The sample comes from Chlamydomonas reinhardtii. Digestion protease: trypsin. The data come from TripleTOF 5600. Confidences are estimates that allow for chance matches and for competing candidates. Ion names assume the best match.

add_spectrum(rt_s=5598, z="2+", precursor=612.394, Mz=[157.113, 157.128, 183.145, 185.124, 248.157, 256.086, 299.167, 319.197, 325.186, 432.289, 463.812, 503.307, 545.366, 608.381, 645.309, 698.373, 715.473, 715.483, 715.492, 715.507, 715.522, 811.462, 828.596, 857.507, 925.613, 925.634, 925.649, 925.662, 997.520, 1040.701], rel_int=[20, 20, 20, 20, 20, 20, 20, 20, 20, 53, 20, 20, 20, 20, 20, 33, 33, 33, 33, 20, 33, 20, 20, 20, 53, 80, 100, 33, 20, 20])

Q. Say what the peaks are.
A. 248.157 y2, 319.197 y3, 432.289 y4, 545.366 y5, 715.473 y7, 925.613 y9, 299.167 b3, 608.381 b6, 325.186 int(LNP)

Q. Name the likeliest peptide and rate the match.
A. ALNPIVALLATK
How sure: secure, 99%